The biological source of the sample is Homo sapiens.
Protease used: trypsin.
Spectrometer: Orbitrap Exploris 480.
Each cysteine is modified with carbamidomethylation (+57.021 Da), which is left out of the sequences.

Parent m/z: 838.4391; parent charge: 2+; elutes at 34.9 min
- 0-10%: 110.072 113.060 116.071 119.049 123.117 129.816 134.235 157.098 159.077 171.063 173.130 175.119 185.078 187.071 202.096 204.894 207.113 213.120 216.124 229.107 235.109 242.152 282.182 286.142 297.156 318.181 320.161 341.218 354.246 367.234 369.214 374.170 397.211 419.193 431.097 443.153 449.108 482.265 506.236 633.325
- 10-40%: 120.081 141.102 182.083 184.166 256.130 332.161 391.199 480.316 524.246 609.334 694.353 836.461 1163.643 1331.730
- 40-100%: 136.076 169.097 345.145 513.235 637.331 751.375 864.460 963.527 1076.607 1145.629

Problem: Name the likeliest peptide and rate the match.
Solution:
1. DAVTHLGGIVLSPAYY | 99%

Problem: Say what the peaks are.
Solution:
110.072,imm. H
136.076,imm. Y
141.102,int(PA-CO)
159.077,a2
169.097,int(PA)
182.083,y1
187.071,b2
207.113,int(AY-CO)
235.109,int(AY)
256.130,int(SPA)
286.142,b3
332.161,int(PAY)
341.218,int(LGGI)
345.145,y2
369.214,int(LSPA)
419.193,int(SPAY)
482.265,b10^2+
506.236,b5-H2O
513.235,y4
524.246,b5
609.334,a6
637.331,b6
694.353,b7
751.375,b8
836.461,a9
864.460,b9
963.527,b10
1076.607,b11
1145.629,b12-H2O
1163.643,b12
1331.730,b14